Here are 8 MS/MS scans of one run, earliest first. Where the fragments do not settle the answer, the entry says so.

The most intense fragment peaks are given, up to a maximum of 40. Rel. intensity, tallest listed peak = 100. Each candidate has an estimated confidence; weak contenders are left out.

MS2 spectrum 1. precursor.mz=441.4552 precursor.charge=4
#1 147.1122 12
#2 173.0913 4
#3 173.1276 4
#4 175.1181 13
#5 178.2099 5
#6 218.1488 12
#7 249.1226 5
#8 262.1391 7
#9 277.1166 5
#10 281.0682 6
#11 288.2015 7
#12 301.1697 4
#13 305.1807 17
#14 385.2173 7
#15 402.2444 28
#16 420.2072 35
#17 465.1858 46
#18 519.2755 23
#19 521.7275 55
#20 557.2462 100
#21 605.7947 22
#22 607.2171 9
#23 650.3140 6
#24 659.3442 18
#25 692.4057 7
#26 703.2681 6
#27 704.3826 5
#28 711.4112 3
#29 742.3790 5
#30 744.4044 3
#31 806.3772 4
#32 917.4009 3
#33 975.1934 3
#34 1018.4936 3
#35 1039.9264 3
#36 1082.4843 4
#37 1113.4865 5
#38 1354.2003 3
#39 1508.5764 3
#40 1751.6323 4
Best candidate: C(+39.99)HEHRPELAMVDSAK, probability 0.75 or other, probability 0.25
Observed mass: 1761.792 Da
Matched peaks:
#1 147.1122 12 <y1>
#2 173.0913 4 <none>
#3 173.1276 4 <none>
#4 175.1181 13 <none>
#5 178.2099 5 <none>
#6 218.1488 12 <y2>
#7 249.1226 5 <none>
#8 262.1391 7 <none>
#9 277.1166 5 <none>
#10 281.0682 6 <b2>
#11 288.2015 7 <none>
#12 301.1697 4 <none>
#13 305.1807 17 <y3>
#14 385.2173 7 <none>
#15 402.2444 28 <none>
#16 420.2072 35 <y4>
#17 465.1858 46 <b7++>
#18 519.2755 23 <y5>
#19 521.7275 55 <b8++>
#20 557.2462 100 <b9++>
#21 605.7947 22 <none>
#22 607.2171 9 <none>
#23 650.3140 6 <y6>
#24 659.3442 18 <none>
#25 692.4057 7 <none>
#26 703.2681 6 <b5>
#27 704.3826 5 <none>
#28 711.4112 3 <none>
#29 742.3790 5 <none>
#30 744.4044 3 <none>
#31 806.3772 4 <none>
#32 917.4009 3 <none>
#33 975.1934 3 <none>
#34 1018.4936 3 <none>
#35 1039.9264 3 <none>
#36 1082.4843 4 <none>
#37 1113.4865 5 <b9>
#38 1354.2003 3 <none>
#39 1508.5764 3 <none>
#40 1751.6323 4 <none>

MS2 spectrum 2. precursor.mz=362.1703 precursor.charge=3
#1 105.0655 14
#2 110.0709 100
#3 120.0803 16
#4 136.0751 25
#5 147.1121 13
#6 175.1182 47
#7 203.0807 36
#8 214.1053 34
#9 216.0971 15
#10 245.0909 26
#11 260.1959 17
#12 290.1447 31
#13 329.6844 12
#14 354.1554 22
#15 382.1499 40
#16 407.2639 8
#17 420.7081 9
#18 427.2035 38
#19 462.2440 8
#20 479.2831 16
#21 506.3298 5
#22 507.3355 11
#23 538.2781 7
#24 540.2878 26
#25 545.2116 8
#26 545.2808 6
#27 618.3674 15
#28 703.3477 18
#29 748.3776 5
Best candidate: FN(-17.03)HYLHDR, probability 0.75 or other, probability 0.25
Observed mass: 1083.489 Da
Matched peaks:
#1 105.0655 14 <none>
#2 110.0709 100 <H immonium>
#3 120.0803 16 <F immonium>
#4 136.0751 25 <Y immonium>
#5 147.1121 13 <none>
#6 175.1182 47 <y1>
#7 203.0807 36 <none>
#8 214.1053 34 <y3++>
#9 216.0971 15 <none>
#10 245.0909 26 <b2>
#11 260.1959 17 <none>
#12 290.1447 31 <y2>
#13 329.6844 12 <none>
#14 354.1554 22 <a3>
#15 382.1499 40 <b3>
#16 407.2639 8 <none>
#17 420.7081 9 <y6++>
#18 427.2035 38 <y3>
#19 462.2440 8 <none>
#20 479.2831 16 <none>
#21 506.3298 5 <none>
#22 507.3355 11 <none>
#23 538.2781 7 <none>
#24 540.2878 26 <y4>
#25 545.2116 8 <b4>
#26 545.2808 6 <none>
#27 618.3674 15 <none>
#28 703.3477 18 <y5>
#29 748.3776 5 <none>

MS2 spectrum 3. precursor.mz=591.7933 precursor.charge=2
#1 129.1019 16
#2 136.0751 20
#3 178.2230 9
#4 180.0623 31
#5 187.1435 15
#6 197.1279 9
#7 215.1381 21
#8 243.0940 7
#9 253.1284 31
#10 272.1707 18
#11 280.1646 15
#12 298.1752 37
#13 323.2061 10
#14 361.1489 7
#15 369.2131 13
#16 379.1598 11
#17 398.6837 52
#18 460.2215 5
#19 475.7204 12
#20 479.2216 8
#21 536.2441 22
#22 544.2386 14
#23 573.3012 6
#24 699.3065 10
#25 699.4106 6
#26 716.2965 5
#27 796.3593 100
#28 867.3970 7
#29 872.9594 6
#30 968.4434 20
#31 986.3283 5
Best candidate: LTTAPYGPEPH, probability 0.99
Protein's organism: Mycolicibacterium smegmatis
Observed mass: 1181.572 Da
Matched peaks:
#1 129.1019 16 <none>
#2 136.0751 20 <Y immonium>
#3 178.2230 9 <none>
#4 180.0623 31 <none>
#5 187.1435 15 <a2>
#6 197.1279 9 <b2-H2O>
#7 215.1381 21 <b2>
#8 243.0940 7 <none>
#9 253.1284 31 <y2>
#10 272.1707 18 <none>
#11 280.1646 15 <none>
#12 298.1752 37 <b3-H2O>
#13 323.2061 10 <none>
#14 361.1489 7 <none>
#15 369.2131 13 <b4-H2O>
#16 379.1598 11 <none>
#17 398.6837 52 <y7++>
#18 460.2215 5 <none>
#19 475.7204 12 <y9-H2O++>
#20 479.2216 8 <y4>
#21 536.2441 22 <y5>
#22 544.2386 14 <internal PYGPE>
#23 573.3012 6 <none>
#24 699.3065 10 <y6>
#25 699.4106 6 <none>
#26 716.2965 5 <none>
#27 796.3593 100 <y7>
#28 867.3970 7 <y8>
#29 872.9594 6 <none>
#30 968.4434 20 <y9>
#31 986.3283 5 <none>

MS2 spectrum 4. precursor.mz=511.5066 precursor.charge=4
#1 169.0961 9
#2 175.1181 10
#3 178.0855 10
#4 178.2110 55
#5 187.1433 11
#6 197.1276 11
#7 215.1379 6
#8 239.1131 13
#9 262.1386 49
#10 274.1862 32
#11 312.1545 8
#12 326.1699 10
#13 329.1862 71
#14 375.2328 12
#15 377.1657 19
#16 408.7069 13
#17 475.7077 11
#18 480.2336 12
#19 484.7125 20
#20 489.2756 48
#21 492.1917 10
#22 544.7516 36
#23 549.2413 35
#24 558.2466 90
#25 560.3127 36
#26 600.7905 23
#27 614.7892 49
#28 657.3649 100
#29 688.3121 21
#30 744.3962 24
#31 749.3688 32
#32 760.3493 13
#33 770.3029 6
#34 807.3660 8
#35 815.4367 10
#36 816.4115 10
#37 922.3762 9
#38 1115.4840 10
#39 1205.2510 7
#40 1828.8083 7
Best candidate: HTVYTHGN(+0.98)GFIASPANTVR, probability 0.85 or other, probability 0.15
Protein's organism: Mycolicibacterium smegmatis
Observed mass: 2041.997 Da
Matched peaks:
#1 169.0961 9 <internal PA>
#2 175.1181 10 <y1>
#3 178.0855 10 <none>
#4 178.2110 55 <none>
#5 187.1433 11 <none>
#6 197.1276 11 <none>
#7 215.1379 6 <none>
#8 239.1131 13 <b2>
#9 262.1386 49 <none>
#10 274.1862 32 <y2>
#11 312.1545 8 <none>
#12 326.1699 10 <none>
#13 329.1862 71 <y6++>
#14 375.2328 12 <y3>
#15 377.1657 19 <none>
#16 408.7069 13 <none>
#17 475.7077 11 <b9-H2O++>
#18 480.2336 12 <none>
#19 484.7125 20 <b9++>
#20 489.2756 48 <y4>
#21 492.1917 10 <none>
#22 544.7516 36 <none>
#23 549.2413 35 <b10-H2O++>
#24 558.2466 90 <b10++>
#25 560.3127 36 <y5>
#26 600.7905 23 <none>
#27 614.7892 49 <b11++>
#28 657.3649 100 <y6>
#29 688.3121 21 <none>
#30 744.3962 24 <y7>
#31 749.3688 32 <none>
#32 760.3493 13 <none>
#33 770.3029 6 <none>
#34 807.3660 8 <none>
#35 815.4367 10 <y8>
#36 816.4115 10 <none>
#37 922.3762 9 <none>
#38 1115.4840 10 <b10>
#39 1205.2510 7 <none>
#40 1828.8083 7 <none>

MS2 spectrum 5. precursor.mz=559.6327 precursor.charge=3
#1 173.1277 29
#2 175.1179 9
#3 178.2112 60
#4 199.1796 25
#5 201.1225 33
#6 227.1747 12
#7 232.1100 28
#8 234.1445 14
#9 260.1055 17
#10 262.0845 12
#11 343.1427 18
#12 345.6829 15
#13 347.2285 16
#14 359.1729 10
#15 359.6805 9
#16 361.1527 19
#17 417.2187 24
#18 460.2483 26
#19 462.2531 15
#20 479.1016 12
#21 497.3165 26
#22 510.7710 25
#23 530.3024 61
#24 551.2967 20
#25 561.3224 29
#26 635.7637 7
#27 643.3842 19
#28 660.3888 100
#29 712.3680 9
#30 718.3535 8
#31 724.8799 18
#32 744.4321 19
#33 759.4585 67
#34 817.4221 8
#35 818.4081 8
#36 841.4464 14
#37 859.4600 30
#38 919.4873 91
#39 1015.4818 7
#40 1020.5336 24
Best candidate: TGKTAVC(+57.02)VDTILNQR via the M+1 peak, probability 0.99
Protein's organism: Mycolicibacterium smegmatis
Observed mass: 1675.876 Da (M+1 peak)
Matched peaks:
#1 173.1277 29 <none>
#2 175.1179 9 <y1>
#3 178.2112 60 <none>
#4 199.1796 25 <none>
#5 201.1225 33 <none>
#6 227.1747 12 <none>
#7 232.1100 28 <none>
#8 234.1445 14 <none>
#9 260.1055 17 <none>
#10 262.0845 12 <none>
#11 343.1427 18 <none>
#12 345.6829 15 <none>
#13 347.2285 16 <none>
#14 359.1729 10 <internal VC(+57.02)V>
#15 359.6805 9 <b7++>
#16 361.1527 19 <none>
#17 417.2187 24 <y3>
#18 460.2483 26 <none>
#19 462.2531 15 <none>
#20 479.1016 12 <none>
#21 497.3165 26 <none>
#22 510.7710 25 <none>
#23 530.3024 61 <y4>
#24 551.2967 20 <none>
#25 561.3224 29 <none>
#26 635.7637 7 <none>
#27 643.3842 19 <y5>
#28 660.3888 100 <none>
#29 712.3680 9 <none>
#30 718.3535 8 <b7>
#31 724.8799 18 <none>
#32 744.4321 19 <y6>
#33 759.4585 67 <none>
#34 817.4221 8 <b8>
#35 818.4081 8 <none>
#36 841.4464 14 <y7-H2O>
#37 859.4600 30 <y7>
#38 919.4873 91 <none>
#39 1015.4818 7 <b10-H2O>
#40 1020.5336 24 <none>

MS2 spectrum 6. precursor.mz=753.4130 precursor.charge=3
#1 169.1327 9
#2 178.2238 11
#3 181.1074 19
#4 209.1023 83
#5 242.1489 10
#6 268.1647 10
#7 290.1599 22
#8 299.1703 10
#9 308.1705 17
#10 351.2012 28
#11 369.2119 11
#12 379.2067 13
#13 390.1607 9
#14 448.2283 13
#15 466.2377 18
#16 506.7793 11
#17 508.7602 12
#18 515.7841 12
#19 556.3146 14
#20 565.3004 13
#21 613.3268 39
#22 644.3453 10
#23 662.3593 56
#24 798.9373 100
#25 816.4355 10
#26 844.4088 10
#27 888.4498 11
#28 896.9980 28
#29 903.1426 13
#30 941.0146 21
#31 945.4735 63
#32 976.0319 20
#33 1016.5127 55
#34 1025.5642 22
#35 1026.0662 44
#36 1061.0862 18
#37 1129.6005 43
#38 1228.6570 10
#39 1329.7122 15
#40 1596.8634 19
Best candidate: HAVASPVPGLTVIAGGKYTTYR, probability 0.99
Observed mass: 2257.217 Da
Matched peaks:
#1 169.1327 9 <none>
#2 178.2238 11 <none>
#3 181.1074 19 <a2>
#4 209.1023 83 <b2>
#5 242.1489 10 <internal AVA>
#6 268.1647 10 <internal PGL>
#7 290.1599 22 <b3-H2O>
#8 299.1703 10 <internal IAGG>
#9 308.1705 17 <b3>
#10 351.2012 28 <internal PVPG>
#11 369.2119 11 <internal PGLT>
#12 379.2067 13 <b4>
#13 390.1607 9 <none>
#14 448.2283 13 <b5-H2O>
#15 466.2377 18 <b5>
#16 506.7793 11 <b11-H2O++>
#17 508.7602 12 <y9++>
#18 515.7841 12 <b11++>
#19 556.3146 14 <b12-H2O++>
#20 565.3004 13 <y10++>
#21 613.3268 39 <none>
#22 644.3453 10 <b7-H2O>
#23 662.3593 56 <b7>
#24 798.9373 100 <y15++>
#25 816.4355 10 <b9>
#26 844.4088 10 <none>
#27 888.4498 11 <y7>
#28 896.9980 28 <y17++>
#29 903.1426 13 <none>
#30 941.0146 21 <none>
#31 945.4735 63 <y8>
#32 976.0319 20 <y19++>
#33 1016.5127 55 <y9>
#34 1025.5642 22 <y20++>
#35 1026.0662 44 <y20++ iso1>
#36 1061.0862 18 <y21++>
#37 1129.6005 43 <y10>
#38 1228.6570 10 <y11>
#39 1329.7122 15 <y12>
#40 1596.8634 19 <y15>

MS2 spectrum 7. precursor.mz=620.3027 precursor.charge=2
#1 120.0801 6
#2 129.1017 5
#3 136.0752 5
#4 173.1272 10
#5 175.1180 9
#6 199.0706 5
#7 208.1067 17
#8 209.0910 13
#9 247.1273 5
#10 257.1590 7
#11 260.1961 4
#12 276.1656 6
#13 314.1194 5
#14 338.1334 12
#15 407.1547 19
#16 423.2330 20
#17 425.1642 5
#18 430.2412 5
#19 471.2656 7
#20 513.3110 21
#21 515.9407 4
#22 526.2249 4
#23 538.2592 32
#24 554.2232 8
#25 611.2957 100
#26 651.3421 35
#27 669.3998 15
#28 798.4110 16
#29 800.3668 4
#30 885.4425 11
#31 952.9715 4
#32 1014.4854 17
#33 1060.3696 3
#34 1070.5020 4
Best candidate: QPESFIDFTR, probability 0.99
Observed mass: 1238.591 Da
Matched peaks:
#1 120.0801 6 <F immonium>
#2 129.1017 5 <none>
#3 136.0752 5 <none>
#4 173.1272 10 <none>
#5 175.1180 9 <y1>
#6 199.0706 5 <none>
#7 208.1067 17 <b2-H2O>
#8 209.0910 13 <b2-NH3>
#9 247.1273 5 <none>
#10 257.1590 7 <none>
#11 260.1961 4 <none>
#12 276.1656 6 <y2>
#13 314.1194 5 <none>
#14 338.1334 12 <b3-NH3>
#15 407.1547 19 <none>
#16 423.2330 20 <y3>
#17 425.1642 5 <b4-NH3>
#18 430.2412 5 <none>
#19 471.2656 7 <none>
#20 513.3110 21 <none>
#21 515.9407 4 <none>
#22 526.2249 4 <none>
#23 538.2592 32 <y4>
#24 554.2232 8 <none>
#25 611.2957 100 <parent-H2O++>
#26 651.3421 35 <y5>
#27 669.3998 15 <none>
#28 798.4110 16 <y6>
#29 800.3668 4 <none>
#30 885.4425 11 <y7>
#31 952.9715 4 <none>
#32 1014.4854 17 <y8>
#33 1060.3696 3 <none>
#34 1070.5020 4 <none>

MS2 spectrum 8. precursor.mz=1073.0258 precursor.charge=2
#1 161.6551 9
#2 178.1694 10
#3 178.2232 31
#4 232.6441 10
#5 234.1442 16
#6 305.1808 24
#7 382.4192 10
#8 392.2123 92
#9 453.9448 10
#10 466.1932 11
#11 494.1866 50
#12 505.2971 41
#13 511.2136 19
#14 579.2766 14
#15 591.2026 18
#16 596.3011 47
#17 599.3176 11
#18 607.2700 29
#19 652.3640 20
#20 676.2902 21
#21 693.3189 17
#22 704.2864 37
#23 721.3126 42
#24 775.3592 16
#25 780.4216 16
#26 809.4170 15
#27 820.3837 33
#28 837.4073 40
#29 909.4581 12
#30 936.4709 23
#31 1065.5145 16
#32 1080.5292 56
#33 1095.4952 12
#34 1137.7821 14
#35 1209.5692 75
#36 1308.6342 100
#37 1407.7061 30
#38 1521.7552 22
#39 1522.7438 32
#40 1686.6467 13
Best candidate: LGED(-18.01)NINVVEGNEQFISASK, probability 0.50 or LGE(-18.01)DNINVVEGNEQFISASK, probability 0.35 or other, probability 0.15
Protein's organism: Bos taurus
Observed mass: 2144.037 Da
Matched peaks, assuming the first:
#1 161.6551 9 <none>
#2 178.1694 10 <none>
#3 178.2232 31 <none>
#4 232.6441 10 <none>
#5 234.1442 16 <y2>
#6 305.1808 24 <y3>
#7 382.4192 10 <none>
#8 392.2123 92 <y4>
#9 453.9448 10 <none>
#10 466.1932 11 <none>
#11 494.1866 50 <b5-NH3>
#12 505.2971 41 <y5>
#13 511.2136 19 <b5>
#14 579.2766 14 <none>
#15 591.2026 18 <none>
#16 596.3011 47 <none>
#17 599.3176 11 <none>
#18 607.2700 29 <b6-NH3>
#19 652.3640 20 <y6>
#20 676.2902 21 <none>
#21 693.3189 17 <none>
#22 704.2864 37 <none>
#23 721.3126 42 <b7-NH3>
#24 775.3592 16 <none>
#25 780.4216 16 <y7>
#26 809.4170 15 <a8>
#27 820.3837 33 <b8-NH3>
#28 837.4073 40 <b8>
#29 909.4581 12 <y8>
#30 936.4709 23 <b9>
#31 1065.5145 16 <b10>
#32 1080.5292 56 <y10>
#33 1095.4952 12 <none>
#34 1137.7821 14 <none>
#35 1209.5692 75 <y11>
#36 1308.6342 100 <y12>
#37 1407.7061 30 <y13>
#38 1521.7552 22 <y14>
#39 1522.7438 32 <none>
#40 1686.6467 13 <none>

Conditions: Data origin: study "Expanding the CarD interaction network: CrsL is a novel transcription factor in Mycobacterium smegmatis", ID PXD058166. Sample origin: Mycolicibacterium smegmatis. Recorded for this sample: material: cells; genotype: ApeB-FLAG; treatment: anhydrotetracycline induction; dose: 10 ng/mL anhydrotetracycline; time: stationary phase (24 h); medium: Middlebrook 7H9 with 0.2% glycerol and 0.05% Tween 80; extract: anti-FLAG immunoprecipitation eluate. Proteolysis: trypsin. Run on Orbitrap Fusion Lumos, fragmented with HCD.